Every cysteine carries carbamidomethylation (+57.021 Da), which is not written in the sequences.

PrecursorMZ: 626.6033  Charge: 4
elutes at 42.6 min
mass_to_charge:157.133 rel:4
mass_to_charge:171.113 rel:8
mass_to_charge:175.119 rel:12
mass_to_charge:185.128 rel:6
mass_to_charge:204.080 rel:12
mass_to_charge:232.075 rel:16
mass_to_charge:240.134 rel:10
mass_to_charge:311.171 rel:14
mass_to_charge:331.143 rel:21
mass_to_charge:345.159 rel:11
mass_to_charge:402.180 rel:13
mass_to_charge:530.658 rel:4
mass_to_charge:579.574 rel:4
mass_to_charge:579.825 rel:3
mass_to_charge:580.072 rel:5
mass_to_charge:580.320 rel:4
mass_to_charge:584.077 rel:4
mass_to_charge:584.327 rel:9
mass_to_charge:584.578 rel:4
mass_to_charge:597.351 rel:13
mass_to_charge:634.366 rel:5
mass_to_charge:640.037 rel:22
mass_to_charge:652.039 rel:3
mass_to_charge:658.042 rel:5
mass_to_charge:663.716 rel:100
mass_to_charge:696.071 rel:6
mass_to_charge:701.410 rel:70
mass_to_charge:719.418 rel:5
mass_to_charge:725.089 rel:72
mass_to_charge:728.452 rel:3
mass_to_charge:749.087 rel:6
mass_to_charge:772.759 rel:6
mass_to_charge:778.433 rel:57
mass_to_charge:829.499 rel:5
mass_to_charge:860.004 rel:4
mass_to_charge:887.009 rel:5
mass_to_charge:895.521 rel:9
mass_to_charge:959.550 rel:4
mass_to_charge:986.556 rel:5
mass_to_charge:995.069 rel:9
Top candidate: GLCAIAQAESLRYKLTGGLAVRR
Probability: 0.99
Modifications: only the fixed ones; Elemental formula: C108H187N35O31S; Calculated mass: 2502.3853 Da; Mass error: -0.5 ppm; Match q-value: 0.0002
Interpreted peaks: 663.716 = y18^3, 725.089 = y20^3, 701.410 = y19^3, 778.433 = y21^3, 640.037 = y17^3, 331.143 = b3, 232.075 = internal CA, 402.180 = b4, 597.351 = y16^3, 204.080 = internal CA-CO, 175.119 = y1, 345.159 = internal LCA, 584.327 = y21^4 isotope, 995.069 = y18^2, 895.521 = y16^2, 171.113 = b2, 185.128 = internal AI, 986.556 = y18-NH3^2, 887.009 = y16-NH3^2, 829.499 = y8, 530.658 = y14^3, 959.550 = y17^2, 584.578 = y21^4 2nd isotope, 157.133 = internal AI-CO, 584.077 = y21^4, 860.004 = y15^2, 728.452 = y7

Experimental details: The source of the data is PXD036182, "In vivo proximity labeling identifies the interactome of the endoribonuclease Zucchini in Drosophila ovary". Organism of origin: Drosophila melanogaster. Recorded for this sample: material: ovary; extract: streptavidin-enriched biotinylated peptides. Digestion of the proteins employed trypsin. Precursors were fragmented using HCD; instrument: Orbitrap Eclipse.